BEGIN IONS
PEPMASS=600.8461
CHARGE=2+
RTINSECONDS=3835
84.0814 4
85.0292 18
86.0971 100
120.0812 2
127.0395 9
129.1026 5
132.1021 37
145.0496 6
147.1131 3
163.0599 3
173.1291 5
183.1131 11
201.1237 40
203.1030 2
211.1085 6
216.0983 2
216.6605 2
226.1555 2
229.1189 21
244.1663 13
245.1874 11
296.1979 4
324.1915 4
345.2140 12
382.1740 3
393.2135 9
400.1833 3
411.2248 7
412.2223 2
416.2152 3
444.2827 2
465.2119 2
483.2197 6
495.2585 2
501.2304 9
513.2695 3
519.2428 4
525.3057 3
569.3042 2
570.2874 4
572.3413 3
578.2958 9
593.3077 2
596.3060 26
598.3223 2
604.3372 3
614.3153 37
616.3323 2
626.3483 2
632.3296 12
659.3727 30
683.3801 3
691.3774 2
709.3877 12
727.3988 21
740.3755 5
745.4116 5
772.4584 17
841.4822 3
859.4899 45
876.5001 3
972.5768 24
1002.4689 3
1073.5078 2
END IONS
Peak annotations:
84.0814: immonium K-NH3
86.0971: immonium L/I
129.1026: y1-H2O
147.1131: y1
201.1237: a2
211.1085: b2-H2O
216.0983: internal-SQ
226.1555: y2-H2O
229.1189: b2
244.1663: y2
324.1915: b3-H2O
345.2140: y3
411.2248: b4-H2O
416.2152: internal-SLSQ
444.2827: y4
572.3413: y5
659.3727: y6
772.4584: y7
841.4822: y8-H2O
859.4899: y8
972.5768: y9
Peptide matches:
  EVISLSQVTPK	0.99
PTMs: none
Molecular formula: C53H93N13O18
Monoisotopic mass: 1199.6762 Da
Precursor error: +1.2 ppm
Intensity explained: 52%
Cleavages seen: 9 of 10
Source protein: Dynamin-like GTPase OPA1, mitochondrial (OPA1, O60313)
Position in protein: 604-614
Measured neutral mass: 1199.678 Da
Residues the ladder does not order: E1-V2

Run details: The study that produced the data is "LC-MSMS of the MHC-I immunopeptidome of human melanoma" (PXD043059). The biological material was derived from Homo sapiens. Sample details: extract: MHC class I immunoprecipitated peptides. No enzymatic digestion preceded the measurement of these peptides. The peptides were measured on orbitrap.